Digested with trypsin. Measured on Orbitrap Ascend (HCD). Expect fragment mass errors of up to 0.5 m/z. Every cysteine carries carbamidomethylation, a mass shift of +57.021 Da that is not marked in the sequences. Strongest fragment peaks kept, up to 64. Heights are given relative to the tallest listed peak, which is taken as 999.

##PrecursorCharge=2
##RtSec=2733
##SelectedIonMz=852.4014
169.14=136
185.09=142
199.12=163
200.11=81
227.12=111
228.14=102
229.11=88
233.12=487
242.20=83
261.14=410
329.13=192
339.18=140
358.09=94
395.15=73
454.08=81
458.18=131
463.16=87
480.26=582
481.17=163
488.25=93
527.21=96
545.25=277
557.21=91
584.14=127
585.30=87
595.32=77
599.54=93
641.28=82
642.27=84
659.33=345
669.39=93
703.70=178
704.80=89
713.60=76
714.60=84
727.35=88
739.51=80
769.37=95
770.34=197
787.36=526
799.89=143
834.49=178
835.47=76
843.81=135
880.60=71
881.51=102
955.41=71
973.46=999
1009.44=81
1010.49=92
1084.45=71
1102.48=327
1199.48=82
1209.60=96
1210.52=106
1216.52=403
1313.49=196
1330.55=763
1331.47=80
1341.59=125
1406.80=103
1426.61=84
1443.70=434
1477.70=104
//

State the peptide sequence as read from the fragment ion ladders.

Precursor m/z 852.4014, charge 2+, neutral mass 1702.788 Da.

y series read C-terminus first; origin at water plus a proton (19.018):
y 185.09: +166.07 = residues left unassigned
y 242.20: +57.11 = G
y 329.13: +86.93 = S
y 458.18: +129.05 = E
y 545.25: +87.07 = S
y 659.33: +114.08 = N
y 787.36: +128.03 = K/Q
y 973.46: +186.10 = W
y 1102.48: +129.02 = E
y 1216.52: +114.04 = N
y 1330.55: +114.03 = N
y 1443.70: +113.15 = L/I
How far from the last y ion to MH+? 260.10 = perhaps E + M, or F + L/I, or L/I + M(+15.99), or P + Y (order unknown)

Reading the b ions from the N-terminus, with a proton (1.007) as the start:
b2 261.14: +260.13 = perhaps E + M, or F + L/I, or L/I + M(+15.99), or P + Y (order unknown)
b4 488.25: +227.11 = perhaps A + R, or K/Q + V, or L/I + N (order unknown)

Together the steps give <260.13>LNNEW(K/Q)NSESG<166.07>, with each open stretch written as its mass. Read L as L or I.

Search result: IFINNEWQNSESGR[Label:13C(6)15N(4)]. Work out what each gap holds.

Gap 260.13 -> IF (260.152)
Gap 166.07 -> R[Label:13C(6)15N(4)] (166.109)
The whole peptide comes to 1702.794 Da, against 1702.788 measured.

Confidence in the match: confident, 99%
Labelled peaks:
185.09  y1
233.12  a2
242.20  y2
261.14  b2
329.13  y3
458.18  y4
488.25  b4
527.21  y5-H2O
545.25  y5
641.28  y6-H2O
642.27  y6-NH3
659.33  y6
769.37  y7-H2O
770.34  y7-NH3
787.36  y7
955.41  y8-H2O
973.46  y8
1084.45  y9-H2O
1102.48  y9
1199.48  y10-NH3
1216.52  y10
1313.49  y11-NH3
1330.55  y11
1331.47  y11 13C
1426.61  y12-NH3
1443.70  y12